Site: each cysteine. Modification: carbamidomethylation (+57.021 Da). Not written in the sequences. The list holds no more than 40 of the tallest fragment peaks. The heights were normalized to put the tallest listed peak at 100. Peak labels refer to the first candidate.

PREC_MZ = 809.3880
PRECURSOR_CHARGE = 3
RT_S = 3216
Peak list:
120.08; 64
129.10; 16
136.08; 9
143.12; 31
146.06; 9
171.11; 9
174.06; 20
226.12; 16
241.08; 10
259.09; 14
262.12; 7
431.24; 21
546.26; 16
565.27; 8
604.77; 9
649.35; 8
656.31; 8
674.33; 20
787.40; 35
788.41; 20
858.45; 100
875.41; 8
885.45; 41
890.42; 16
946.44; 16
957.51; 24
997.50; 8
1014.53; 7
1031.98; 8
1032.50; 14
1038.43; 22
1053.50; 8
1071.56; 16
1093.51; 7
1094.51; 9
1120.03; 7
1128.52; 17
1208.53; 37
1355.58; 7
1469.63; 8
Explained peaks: 431.24 y3 +HFK; 546.26 y4 +D; 674.33 y5 +Q; 787.40 y6 +L; 858.45 y7 +A; 957.51 y8 +V; 1071.56 y9 +N; 1128.52 y20++; 171.11 b2 +GI; 875.41 b9; 946.44 b10 +A; 1093.51 b11 +F; 1208.53 b12 +D; 604.77 b12++; 1355.58 b13 +F; 1469.63 b14 +N; 129.10 y1-H2O; 656.31 y5-H2O; 1120.03 y20-NH3++; 143.12 a2; 262.12 internal FN; 120.08 Imm-F; 1094.51 b11 M+1
Ranked matches: {"GIGFGDRGDAFDFNVALQDHFK": 0.99}
Molecular formula: C110H156N30O33; Explained intensity: 68%; Protein match: Adaptin ear-binding coat-associated protein 2 (NECAP2, Q9NVZ3); Organism: Homo sapiens; Residues the ladder does not order: G1-I2, G3-D9, H20-K22

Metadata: Sample from Homo sapiens. How were the ions fragmented? By HCD.